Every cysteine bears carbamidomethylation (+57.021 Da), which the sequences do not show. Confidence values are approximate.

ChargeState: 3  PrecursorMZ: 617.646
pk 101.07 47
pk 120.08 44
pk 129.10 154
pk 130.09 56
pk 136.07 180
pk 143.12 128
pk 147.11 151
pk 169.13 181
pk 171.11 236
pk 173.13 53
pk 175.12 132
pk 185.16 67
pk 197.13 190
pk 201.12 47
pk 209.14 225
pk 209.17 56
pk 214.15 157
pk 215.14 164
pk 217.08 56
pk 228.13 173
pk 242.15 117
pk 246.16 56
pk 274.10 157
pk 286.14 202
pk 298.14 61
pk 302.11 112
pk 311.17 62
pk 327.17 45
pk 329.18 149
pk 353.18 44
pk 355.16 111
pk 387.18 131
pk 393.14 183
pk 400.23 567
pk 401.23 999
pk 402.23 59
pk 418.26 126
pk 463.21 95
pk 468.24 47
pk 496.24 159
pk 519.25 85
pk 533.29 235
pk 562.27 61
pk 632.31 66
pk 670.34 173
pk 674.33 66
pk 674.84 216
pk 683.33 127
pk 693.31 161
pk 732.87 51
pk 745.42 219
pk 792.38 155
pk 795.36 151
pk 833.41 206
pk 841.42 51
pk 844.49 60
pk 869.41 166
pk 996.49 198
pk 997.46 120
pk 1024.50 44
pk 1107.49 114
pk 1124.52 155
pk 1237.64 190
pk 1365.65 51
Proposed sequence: LGDTVQIQYYHN(+0.98)GTLK, 99%
Formula: C83H127N21O27
Observed mass: 1849.916 Da
Order not fixed by the main ion series: G13-L15
Identified fragments: 101.07 (imm. Q); 129.10 (y1-H2O); 130.09 (y1-NH3); 136.07 (imm. Y); 143.12 (a2); 147.11 (y1); 171.11 (b2); 197.13 (internal-TL-H2O); 201.12 (y4-NH3^2+); 214.15 (internal-QI-CO); 215.14 (internal-TL); 217.08 (internal-DT); 228.13 (internal-VQ); 242.15 (internal-QI); 274.10 (internal-GDT); 286.14 (b3); 311.17 (internal-TVQ-H2O); 327.17 (y6-NH3^2+); 329.18 (internal-TVQ); 387.18 (b4); 401.23 (y4-NH3); 418.26 (y4); 468.24 (b5-H2O); 533.29 (y5); 670.34 (y6); 674.33 (y11-H2O^2+); 674.84 (y11-NH3^2+); 683.33 (y11^2+); 732.87 (y12^2+); 833.41 (y7); 869.41 (y15^2+); 996.49 (y8); 1107.49 (y9-NH3); 1124.52 (y9); 1237.64 (y10); 1365.65 (y11)

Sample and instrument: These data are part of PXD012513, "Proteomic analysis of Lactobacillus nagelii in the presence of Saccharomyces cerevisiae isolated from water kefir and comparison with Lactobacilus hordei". Sample details: organism: Liquorilactobacillus hordei; strain: TMW 1.1822; material: whole culture cells; treatment: none (single culture); time: 10 hour; medium: water kefir medium. The protein sample was treated with trypsin for digestion. Instrument and fragmentation method: Q Exactive HF, HCD.